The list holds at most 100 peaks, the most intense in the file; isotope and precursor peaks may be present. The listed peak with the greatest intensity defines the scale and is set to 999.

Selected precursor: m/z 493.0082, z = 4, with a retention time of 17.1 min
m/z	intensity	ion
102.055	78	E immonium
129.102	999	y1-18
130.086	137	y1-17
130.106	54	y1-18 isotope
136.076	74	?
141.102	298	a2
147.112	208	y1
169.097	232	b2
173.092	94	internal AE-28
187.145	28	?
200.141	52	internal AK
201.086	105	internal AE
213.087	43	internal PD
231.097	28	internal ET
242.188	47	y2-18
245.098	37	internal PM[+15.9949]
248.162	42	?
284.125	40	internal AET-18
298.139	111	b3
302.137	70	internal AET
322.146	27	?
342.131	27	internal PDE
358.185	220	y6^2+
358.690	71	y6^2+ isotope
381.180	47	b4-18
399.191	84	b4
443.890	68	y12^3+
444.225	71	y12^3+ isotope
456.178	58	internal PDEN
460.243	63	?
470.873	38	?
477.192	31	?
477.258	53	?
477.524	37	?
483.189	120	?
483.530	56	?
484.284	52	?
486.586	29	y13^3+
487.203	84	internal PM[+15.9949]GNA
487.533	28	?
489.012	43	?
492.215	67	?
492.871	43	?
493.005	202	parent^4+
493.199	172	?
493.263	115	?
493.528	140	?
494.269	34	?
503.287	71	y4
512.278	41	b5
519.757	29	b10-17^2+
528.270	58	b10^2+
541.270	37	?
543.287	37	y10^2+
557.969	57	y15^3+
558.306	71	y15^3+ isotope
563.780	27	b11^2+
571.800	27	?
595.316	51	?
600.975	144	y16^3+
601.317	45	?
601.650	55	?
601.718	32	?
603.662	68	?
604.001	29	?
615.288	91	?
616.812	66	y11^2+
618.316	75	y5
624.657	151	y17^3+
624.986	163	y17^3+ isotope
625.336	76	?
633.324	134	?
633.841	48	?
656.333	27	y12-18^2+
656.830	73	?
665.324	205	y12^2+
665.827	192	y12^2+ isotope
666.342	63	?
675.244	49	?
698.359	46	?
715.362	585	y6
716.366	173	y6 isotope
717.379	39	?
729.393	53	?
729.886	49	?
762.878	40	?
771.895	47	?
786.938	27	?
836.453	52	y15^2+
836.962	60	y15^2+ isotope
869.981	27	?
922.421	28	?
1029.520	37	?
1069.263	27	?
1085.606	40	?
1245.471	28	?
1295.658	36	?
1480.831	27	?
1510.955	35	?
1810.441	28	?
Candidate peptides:
  PAETLKPM[+15.9949]GNAKPDENLK: confident
Modifications: oxidation on M8 | Calculated monoisotopic mass: 1967.9986 Da | Error: +2.6 ppm | Share of listed intensity explained: 68% | Source protein: Myosin light chain kinase, smooth muscle (MYLK, Q15746) | Position in protein: 1043-1060 | Species: Homo sapiens | Observed mass: 1968.004 Da

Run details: Material from Homo sapiens was analysed. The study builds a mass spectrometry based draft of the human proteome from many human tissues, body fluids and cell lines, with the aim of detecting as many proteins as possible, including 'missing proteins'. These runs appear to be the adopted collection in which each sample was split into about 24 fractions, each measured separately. Protease: trypsin. Precursors were fragmented using HCD.